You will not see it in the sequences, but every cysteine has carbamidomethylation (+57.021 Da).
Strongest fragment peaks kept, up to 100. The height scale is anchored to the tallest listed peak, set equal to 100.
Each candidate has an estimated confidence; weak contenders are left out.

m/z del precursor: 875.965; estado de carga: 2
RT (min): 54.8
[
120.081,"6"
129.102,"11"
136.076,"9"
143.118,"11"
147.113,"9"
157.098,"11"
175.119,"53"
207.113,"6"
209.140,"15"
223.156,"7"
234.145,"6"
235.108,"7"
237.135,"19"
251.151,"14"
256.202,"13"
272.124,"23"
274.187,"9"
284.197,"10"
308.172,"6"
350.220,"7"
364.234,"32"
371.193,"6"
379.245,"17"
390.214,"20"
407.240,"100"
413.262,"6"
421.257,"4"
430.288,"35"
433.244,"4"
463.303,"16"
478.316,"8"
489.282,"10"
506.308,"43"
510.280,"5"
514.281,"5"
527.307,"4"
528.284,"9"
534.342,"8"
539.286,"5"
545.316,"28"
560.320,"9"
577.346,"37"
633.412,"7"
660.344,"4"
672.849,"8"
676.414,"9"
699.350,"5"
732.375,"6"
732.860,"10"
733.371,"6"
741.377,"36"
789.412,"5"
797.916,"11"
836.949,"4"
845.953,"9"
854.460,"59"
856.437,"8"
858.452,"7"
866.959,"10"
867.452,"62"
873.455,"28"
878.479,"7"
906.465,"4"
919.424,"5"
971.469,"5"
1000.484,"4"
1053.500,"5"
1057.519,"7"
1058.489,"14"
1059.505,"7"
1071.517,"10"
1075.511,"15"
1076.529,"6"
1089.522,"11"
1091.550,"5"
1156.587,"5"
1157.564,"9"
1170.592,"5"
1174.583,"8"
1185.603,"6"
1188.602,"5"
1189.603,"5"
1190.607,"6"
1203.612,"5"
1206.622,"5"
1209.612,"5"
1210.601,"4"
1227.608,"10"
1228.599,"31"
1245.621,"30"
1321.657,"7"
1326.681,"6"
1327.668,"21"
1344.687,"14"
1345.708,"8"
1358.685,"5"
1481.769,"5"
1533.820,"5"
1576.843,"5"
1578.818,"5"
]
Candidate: [Carbamyl]-LLHVAVSDVNDDVRR (high)
Explained intensity: 64%
Backbone bonds with an ion: 11 of 14
Measured neutral mass: 1749.915 Da
Annotation: a1 (129.102), b1 (157.098), y1 (175.119), internal HV-CO (209.140), internal LH-CO (223.156), internal HV (237.135), internal LH (251.151), internal HVA (308.172), internal LHV (350.220), a3 (379.245), b3 (407.240), y3-NH3 (413.262), internal LHVA (421.257), y3 (430.288), a4 (478.316), b4 (506.308), y4-H2O (527.307), y4-NH3 (528.284), y4 (545.316), b5 (577.346), y5 (660.344), y12 2+ (672.849), b6 (676.414), y13-H2O 2+ (732.375), y13-NH3 2+ (732.860), y13 2+ (741.377), y14-NH3 2+ (789.412), y14 2+ (797.916), y7-NH3 (856.437), precursor-H2O 2+ (866.959), precursor-NH3 2+ (867.452), y7 (873.455), b8 (878.479), y9-NH3 (1058.489), y9 (1075.511), y10-NH3 (1157.564), y10 (1174.583), b11-H2O (1188.602), b11-H2O isotope (1189.603), b11-H2O 2nd isotope (1190.607), b11 (1206.622), y11-H2O (1227.608), y11-NH3 (1228.599), y11 (1245.621), y12-H2O (1326.681), y12-NH3 (1327.668), y12 (1344.687)

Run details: Sample: Homo sapiens. Recorded for this sample: clinical group: histologically normal; time: adult; material: monocytes; extract: basic reversed-phase peptide fractionation; method: basic reversed-phase fractionation, LTQ Orbitrap Elite; fraction: 15. Proteins were subjected to digestion with trypsin. Acquired with HCD fragmentation.